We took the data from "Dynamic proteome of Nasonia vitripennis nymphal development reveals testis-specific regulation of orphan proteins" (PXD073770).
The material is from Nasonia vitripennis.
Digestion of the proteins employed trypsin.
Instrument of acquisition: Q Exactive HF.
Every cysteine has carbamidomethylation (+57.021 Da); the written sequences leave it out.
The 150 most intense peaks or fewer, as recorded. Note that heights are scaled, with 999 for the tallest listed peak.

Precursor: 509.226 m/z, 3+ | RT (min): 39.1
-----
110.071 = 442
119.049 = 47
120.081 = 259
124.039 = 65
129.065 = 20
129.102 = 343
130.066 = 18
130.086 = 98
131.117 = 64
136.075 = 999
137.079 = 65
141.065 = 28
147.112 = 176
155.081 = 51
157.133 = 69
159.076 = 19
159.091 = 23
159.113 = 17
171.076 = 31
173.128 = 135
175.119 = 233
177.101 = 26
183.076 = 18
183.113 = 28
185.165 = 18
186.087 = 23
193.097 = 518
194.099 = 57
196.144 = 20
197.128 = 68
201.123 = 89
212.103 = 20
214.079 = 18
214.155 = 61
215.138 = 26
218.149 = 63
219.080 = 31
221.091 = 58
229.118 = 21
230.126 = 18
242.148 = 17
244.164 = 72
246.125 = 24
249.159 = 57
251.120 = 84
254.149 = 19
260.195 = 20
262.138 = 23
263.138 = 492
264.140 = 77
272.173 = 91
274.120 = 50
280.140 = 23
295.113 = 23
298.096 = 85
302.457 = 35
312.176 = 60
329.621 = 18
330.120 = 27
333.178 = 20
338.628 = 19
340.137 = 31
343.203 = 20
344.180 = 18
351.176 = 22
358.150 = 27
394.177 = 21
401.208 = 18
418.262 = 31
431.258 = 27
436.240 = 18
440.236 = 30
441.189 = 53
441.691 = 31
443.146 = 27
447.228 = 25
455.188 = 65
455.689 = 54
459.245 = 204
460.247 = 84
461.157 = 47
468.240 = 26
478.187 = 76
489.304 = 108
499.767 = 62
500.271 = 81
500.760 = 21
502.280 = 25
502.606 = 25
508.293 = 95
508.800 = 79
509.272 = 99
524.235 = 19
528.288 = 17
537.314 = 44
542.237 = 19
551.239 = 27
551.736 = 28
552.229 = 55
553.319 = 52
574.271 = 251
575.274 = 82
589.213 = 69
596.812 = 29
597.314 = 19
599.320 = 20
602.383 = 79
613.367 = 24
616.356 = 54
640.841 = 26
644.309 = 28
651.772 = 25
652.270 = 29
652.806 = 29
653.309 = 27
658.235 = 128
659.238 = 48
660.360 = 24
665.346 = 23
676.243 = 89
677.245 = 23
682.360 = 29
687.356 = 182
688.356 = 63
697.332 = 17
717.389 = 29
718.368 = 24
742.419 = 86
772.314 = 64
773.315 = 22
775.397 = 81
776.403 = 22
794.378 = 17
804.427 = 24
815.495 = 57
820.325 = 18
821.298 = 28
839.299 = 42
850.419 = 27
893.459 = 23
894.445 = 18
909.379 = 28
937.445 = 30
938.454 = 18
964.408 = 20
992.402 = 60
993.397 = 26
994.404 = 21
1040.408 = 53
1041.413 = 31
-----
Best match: HCYQSYLDFHR
Probability correct: 0.99
Runners-up: nothing close
Elemental formula: C68H92N20O19S | Calculated mass: 1524.6568 Da | Explained intensity: 38% | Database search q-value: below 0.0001 | Protein: Cytochrome c oxidase subunit (100115654, A0A7M6URZ4) | Protein positions: 27-37 | Neutral mass: 1524.656 Da | Order not shown by the fragments: H1-C2
Ions assigned: H immonium at 110.07 | F immonium at 120.08 | Y immonium at 136.08 | Y immonium isotope at 137.08 | y1 at 175.12 | y3 2+ at 230.13 | b4 2+ at 295.11 | b2 at 298.10 | y2 at 312.18 | b5-H2O 2+ at 329.62 | b5-NH3 2+ at 330.12 | b5 2+ at 338.63 | y5 2+ at 344.18 | b3-H2O at 443.15 | y3 at 459.25 | y3 isotope at 460.25 | b3 at 461.16 | y4 at 574.27 | y4 isotope at 575.27 | b4 at 589.21 | b5-H2O at 658.24 | b5-H2O isotope at 659.24 | b5 at 676.24 | b5 isotope at 677.25 | y5 at 687.36 | y5 isotope at 688.36 | b6-H2O at 821.30 | b6 at 839.30 | y6 at 850.42 | y7 at 937.45 | y7 isotope at 938.45